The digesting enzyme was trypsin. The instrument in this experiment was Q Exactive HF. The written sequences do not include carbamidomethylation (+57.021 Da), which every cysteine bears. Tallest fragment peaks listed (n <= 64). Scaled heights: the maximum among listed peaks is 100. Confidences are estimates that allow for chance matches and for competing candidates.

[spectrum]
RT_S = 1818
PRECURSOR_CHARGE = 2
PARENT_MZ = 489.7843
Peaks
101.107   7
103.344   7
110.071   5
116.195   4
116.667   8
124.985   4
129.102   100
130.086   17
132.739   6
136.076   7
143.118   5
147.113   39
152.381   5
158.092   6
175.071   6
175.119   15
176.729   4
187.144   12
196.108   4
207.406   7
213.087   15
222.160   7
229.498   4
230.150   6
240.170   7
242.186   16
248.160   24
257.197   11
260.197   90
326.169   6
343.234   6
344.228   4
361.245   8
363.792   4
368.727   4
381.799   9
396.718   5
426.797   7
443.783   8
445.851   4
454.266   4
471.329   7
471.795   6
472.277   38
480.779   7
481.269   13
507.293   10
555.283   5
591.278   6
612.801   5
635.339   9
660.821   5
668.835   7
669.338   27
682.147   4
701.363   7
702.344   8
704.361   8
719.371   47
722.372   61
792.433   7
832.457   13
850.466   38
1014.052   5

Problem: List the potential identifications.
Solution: KKSYPDLK
Reliability: 99%

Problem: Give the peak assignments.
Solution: 101.107 = a1+, 129.102 = y1-H2O+, 130.086 = y1-NH3+, 136.076 = Y immonium, 147.113 = y1+, 213.087 = int(PD), 240.170 = b2-NH3+, 242.186 = y2-H2O+, 257.197 = b2+, 260.197 = y2+, 326.169 = int(PDL), 344.228 = b3+, 454.266 = y4-H2O+, 472.277 = y4+, 480.779 = precursor-H2O++, 481.269 = precursor-NH3++, 507.293 = b4+, 635.339 = y5+, 701.363 = b6-H2O+, 702.344 = b6-NH3+, 704.361 = y6-H2O+, 719.371 = b6+, 722.372 = y6+, 832.457 = b7+, 850.466 = y7+

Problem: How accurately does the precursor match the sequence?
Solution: The m/z calculates to 489.7846, so the error is -0.5 ppm.

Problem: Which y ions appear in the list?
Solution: y1, y2, y4, y5, y6 and y7.